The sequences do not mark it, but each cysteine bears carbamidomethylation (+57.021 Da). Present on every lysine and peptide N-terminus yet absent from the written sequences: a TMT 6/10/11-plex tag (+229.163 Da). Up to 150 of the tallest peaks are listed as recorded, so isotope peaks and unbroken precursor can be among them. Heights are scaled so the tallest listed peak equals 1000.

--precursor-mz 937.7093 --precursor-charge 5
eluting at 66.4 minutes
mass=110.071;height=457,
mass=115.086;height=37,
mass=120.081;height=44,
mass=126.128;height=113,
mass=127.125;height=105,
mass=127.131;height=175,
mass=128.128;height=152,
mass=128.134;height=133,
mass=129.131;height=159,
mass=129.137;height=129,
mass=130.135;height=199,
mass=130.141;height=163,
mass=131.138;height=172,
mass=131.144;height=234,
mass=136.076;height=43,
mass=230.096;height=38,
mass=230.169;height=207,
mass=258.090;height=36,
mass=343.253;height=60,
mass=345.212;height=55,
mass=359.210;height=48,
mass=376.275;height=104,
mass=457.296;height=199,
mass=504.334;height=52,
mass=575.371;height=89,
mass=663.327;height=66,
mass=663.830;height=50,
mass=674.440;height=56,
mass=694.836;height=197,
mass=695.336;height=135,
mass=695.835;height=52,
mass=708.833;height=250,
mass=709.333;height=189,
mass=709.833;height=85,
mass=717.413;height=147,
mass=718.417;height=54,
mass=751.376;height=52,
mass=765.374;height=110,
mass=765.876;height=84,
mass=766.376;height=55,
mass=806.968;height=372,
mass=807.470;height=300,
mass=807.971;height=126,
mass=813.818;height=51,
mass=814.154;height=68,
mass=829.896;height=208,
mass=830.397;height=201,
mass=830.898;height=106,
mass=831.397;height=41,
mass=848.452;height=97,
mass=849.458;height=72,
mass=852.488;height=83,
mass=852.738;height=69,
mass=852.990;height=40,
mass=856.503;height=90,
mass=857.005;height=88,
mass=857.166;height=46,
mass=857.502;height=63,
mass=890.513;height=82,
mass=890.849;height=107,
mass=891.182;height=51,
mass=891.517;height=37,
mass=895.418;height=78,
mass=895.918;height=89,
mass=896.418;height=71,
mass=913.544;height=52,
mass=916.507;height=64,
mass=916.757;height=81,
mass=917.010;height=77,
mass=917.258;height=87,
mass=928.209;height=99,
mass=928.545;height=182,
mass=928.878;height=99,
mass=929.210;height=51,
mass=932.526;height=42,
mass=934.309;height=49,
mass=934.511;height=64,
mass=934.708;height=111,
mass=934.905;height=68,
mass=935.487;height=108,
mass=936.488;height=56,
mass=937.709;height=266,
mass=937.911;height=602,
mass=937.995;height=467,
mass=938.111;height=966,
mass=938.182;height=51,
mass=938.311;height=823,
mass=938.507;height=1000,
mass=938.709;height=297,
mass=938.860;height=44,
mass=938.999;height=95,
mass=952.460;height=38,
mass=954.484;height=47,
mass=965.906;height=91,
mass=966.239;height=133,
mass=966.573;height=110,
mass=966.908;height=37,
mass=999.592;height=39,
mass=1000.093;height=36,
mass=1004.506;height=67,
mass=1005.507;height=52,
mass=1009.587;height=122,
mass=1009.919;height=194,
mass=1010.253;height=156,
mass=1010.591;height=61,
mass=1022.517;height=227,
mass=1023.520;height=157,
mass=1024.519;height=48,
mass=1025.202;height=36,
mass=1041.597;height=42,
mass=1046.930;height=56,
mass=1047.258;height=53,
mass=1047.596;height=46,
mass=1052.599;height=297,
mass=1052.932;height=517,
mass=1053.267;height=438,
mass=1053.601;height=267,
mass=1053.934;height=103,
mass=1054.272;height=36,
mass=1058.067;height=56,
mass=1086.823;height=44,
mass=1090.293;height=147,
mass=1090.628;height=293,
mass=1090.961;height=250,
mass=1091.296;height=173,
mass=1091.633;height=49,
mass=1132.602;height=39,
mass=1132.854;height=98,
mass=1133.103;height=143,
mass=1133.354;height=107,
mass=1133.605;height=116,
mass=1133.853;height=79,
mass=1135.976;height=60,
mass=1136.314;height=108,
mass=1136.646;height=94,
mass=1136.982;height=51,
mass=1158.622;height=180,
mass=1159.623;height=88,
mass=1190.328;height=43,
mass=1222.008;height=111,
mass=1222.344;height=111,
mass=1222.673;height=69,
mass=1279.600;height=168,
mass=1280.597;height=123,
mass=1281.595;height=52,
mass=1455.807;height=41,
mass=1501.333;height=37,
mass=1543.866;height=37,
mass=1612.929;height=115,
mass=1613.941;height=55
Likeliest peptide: INPYMSSPCHIEMILTEKEQIVPKPEEEVAQK
Confidence: confident, 99%
Formula: C197[13C]16H347N45[15N]4O61S3
Monoisotopic mass: 4683.5137 Da
Error: -0.8 ppm
Intensity explained: 75%
Order taken from the database: P3-Y4, P8-C9, T16-E17, E19-I21, P23-K24, P25-E26
Peak labels: 110.071 = imm. H; 126.128 = tag reporter; 127.125 = tag reporter; 127.131 = tag reporter; 128.128 = tag reporter; 128.134 = tag reporter; 129.131 = tag reporter; 129.137 = tag reporter; 130.135 = tag reporter; 130.141 = tag reporter; 131.138 = tag reporter; 131.144 = tag reporter; 136.076 = imm. Y; 230.096 = internal PC-CO; 230.169 = cleaved tag; 258.090 = internal PC; 343.253 = b1; 376.275 = y1; 457.296 = b2; 504.334 = y2; 575.371 = y3; 674.440 = y4; 708.833 = b10 2+; 709.333 = b10 2+ M+1; 709.833 = b10 2+ M+2; 717.413 = b4; 718.417 = b4 M+1; 765.374 = b11 2+; 765.876 = b11 2+ M+1; 766.376 = b11 2+ M+2; 806.968 = y10 2+; 807.470 = y10 2+ M+1; 807.971 = y10 2+ M+2; 813.818 = y15 3+; 814.154 = y15 3+ M+1; 829.896 = b12 2+; 830.397 = b12 2+ M+1; 830.898 = b12 2+ M+2; 831.397 = b12 2+ M+3; 848.452 = b5; 849.458 = b5 M+1; 856.503 = y11 2+; 857.005 = y11 2+ M+1; 857.502 = y11 2+ M+2; 890.513 = y17 3+; 890.849 = y17 3+ M+1; 891.182 = y17 3+ M+2; 891.517 = y17 3+ M+3; 895.418 = b13 2+; 895.918 = b13 2+ M+1; 896.418 = b13 2+ M+2; 928.209 = y18 3+; 928.545 = y18 3+ M+1; 928.878 = y18 3+ M+2; 929.210 = y18 3+ M+3; 932.526 = y6; 934.309 = prec-NH3 5+; 934.511 = prec-NH3 5+ M+1; 934.708 = prec-NH3 5+ M+2; 934.905 = prec-NH3 5+ M+3; 935.487 = b6; 936.488 = b6 M+1; 937.709 = prec 5+; 937.911 = prec 5+ M+1; 938.111 = prec 5+ M+2; 938.311 = prec 5+ M+3; 965.906 = y19 3+; 966.239 = y19 3+ M+1; 966.573 = y19 3+ M+2; 966.908 = y19 3+ M+3; 1004.506 = b7-H2O; 1005.507 = b7-H2O M+1; 1009.587 = y20 3+; 1009.919 = y20 3+ M+1; 1010.253 = y20 3+ M+2; 1010.591 = y20 3+ M+3; 1022.517 = b7; 1023.520 = b7 M+1; 1024.519 = b7 M+2; 1041.597 = y14 2+; 1052.599 = y21 3+; 1052.932 = y21 3+ M+1; 1053.267 = y21 3+ M+2; 1053.601 = y21 3+ M+3; 1090.293 = y22 3+; 1090.628 = y22 3+ M+1; 1090.961 = y22 3+ M+2; 1091.296 = y22 3+ M+3; 1135.976 = y23 3+; 1136.314 = y23 3+ M+1; 1136.646 = y23 3+ M+2; 1136.982 = y23 3+ M+3; 1158.622 = y8; 1159.623 = y8 M+1; 1279.600 = b9; 1280.597 = b9 M+1; 1281.595 = b9 M+2; 1612.929 = y10; 1613.941 = y10 M+1

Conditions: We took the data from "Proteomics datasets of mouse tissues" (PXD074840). The specimen is from Mus musculus. Sample details: strain: C57BL/6N; sex: male and female mixed in TMT set. Digestion enzyme: trypsin. Fragment spectra were generated by HCD and measured on Orbitrap Exploris 240.